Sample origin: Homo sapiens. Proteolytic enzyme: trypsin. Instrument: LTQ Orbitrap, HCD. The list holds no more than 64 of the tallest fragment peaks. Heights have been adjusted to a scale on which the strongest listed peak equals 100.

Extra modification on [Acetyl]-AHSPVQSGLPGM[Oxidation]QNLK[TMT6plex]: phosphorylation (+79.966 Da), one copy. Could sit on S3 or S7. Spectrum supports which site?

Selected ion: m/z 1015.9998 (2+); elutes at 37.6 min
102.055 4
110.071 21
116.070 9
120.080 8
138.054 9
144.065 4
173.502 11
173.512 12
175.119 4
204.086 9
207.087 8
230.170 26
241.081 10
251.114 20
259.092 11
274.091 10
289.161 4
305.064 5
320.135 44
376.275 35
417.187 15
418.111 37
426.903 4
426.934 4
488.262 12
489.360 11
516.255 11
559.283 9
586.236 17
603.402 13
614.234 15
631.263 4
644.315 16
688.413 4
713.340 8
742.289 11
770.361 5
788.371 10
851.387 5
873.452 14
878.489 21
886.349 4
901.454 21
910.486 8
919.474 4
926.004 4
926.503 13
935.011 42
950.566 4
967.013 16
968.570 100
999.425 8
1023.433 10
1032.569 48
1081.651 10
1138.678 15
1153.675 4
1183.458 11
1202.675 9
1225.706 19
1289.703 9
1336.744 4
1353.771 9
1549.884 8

Localized to S3: [Acetyl]-AHS[Phospho]PVQSGLPGM[Oxidation]QNLK[TMT6plex]. Supporting ion data: b3 at 418.111, b5 at 614.234 and b6 at 742.289. Fit: S3, not S7.

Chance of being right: 99%
Fragment ions:
- 110.07: imm. H
- 230.17: cleaved tag
- 251.11: b2
- 305.06: internal HS[Phospho]
- 320.14: b3-H3PO4
- 376.28: y1
- 417.19: b4-H3PO4
- 418.11: b3
- 489.36: y2
- 516.26: b5-H3PO4
- 586.24: a5
- 603.40: y3
- 614.23: b5
- 644.32: b6-H3PO4
- 742.29: b6
- 788.37: b8-H3PO4
- 878.49: y5
- 886.35: b8
- 901.45: b9-H3PO4
- 910.49: y15-H3PO4++
- 967.01: precursor-H3PO4++
- 968.57: y7-CH4SO
- 999.43: b9
- 1032.57: y7
- 1081.65: y8-CH4SO
- 1138.68: y9-CH4SO
- 1202.68: y9
- 1225.71: y10-CH4SO
- 1289.70: y10
- 1353.77: y11-CH4SO
- 1549.88: y13-CH4SO